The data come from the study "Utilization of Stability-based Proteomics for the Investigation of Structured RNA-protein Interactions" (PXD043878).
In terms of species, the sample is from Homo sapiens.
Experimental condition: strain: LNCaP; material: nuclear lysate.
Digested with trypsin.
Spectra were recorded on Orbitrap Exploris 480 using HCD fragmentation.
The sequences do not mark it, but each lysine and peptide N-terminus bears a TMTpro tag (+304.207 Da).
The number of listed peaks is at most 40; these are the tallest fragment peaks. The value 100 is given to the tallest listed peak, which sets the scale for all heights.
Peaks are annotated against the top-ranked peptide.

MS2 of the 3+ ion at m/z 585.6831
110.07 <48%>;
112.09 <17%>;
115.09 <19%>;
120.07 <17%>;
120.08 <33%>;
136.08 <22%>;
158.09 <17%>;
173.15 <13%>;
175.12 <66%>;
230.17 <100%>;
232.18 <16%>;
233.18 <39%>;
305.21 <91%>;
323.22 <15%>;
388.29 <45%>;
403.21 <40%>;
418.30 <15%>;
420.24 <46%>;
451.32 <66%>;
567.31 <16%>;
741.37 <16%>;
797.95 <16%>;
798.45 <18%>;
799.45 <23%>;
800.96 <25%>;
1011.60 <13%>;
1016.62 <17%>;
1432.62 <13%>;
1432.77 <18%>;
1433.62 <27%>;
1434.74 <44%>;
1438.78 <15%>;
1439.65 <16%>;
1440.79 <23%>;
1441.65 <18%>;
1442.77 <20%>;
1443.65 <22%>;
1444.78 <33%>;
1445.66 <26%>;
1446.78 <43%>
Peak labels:
451.32,y1
420.24,b1
567.31,b2
741.37,b4
120.08,Imm-F
305.21,cleaved tag
Plausible peptides:
  DFSSMKK (confidence 90%)
PTMs: only the fixed ones
Monoisotopic mass: 1754.0218 Da
Explained intensity: 23%
Cleavages seen: 4 of 6
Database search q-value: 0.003
Protein match: Large ribosomal subunit protein uL3 (RPL3, P39023)
Residues: 149-155
Observed mass: 1754.027 Da